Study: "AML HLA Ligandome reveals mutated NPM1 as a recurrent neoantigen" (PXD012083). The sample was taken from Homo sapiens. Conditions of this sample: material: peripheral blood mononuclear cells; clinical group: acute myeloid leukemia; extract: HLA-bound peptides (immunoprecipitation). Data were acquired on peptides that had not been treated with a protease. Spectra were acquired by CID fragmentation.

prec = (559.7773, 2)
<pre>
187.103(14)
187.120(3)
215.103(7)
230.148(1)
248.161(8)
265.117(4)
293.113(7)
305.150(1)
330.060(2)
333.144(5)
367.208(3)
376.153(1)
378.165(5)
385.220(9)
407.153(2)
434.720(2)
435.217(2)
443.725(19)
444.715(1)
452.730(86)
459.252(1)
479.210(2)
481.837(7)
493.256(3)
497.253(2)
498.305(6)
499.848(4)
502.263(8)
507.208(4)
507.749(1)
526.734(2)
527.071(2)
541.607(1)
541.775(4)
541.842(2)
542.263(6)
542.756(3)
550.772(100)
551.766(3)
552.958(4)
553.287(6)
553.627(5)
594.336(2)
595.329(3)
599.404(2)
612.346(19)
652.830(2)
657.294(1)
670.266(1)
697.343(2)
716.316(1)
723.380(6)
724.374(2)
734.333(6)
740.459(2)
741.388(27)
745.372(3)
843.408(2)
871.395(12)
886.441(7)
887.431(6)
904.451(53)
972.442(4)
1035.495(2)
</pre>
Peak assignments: 215.10 [b2+], 230.15 [y2-H2O+], 248.16 [y2+], 265.12 [internal YE-CO], 293.11 [internal YE], 367.21 [y3-H2O+], 378.17 [b3+], 385.22 [y3+], 407.15 [internal YEN], 443.73 [y7-H2O++], 452.73 [y7++], 479.21 [a4+], 493.26 [y8-H2O++], 498.31 [y4+], 502.26 [y8++], 507.21 [b4+], 550.77 [precursor-H2O++], 594.34 [y5-H2O+], 612.35 [y5+], 723.38 [y6-H2O+], 734.33 [b6+], 741.39 [y6+], 871.40 [b7+], 886.44 [y7-H2O+], 887.43 [y7-NH3+], 904.45 [y7+], 972.44 [b8+]
Proposed peptides: {"DVYENLHTK": "secure"}
Mods: none
Calculated mass: 1117.5404 Da
Explained intensity: 79%
Bond coverage: 8 of 8
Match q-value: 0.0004
From protein: Tyrosine-protein phosphatase non-receptor type 6 (PTPN6, P29350)
Residues: 562-570
Taxon: Homo sapiens
Observed mass: 1117.540 Da
Order taken from the database: none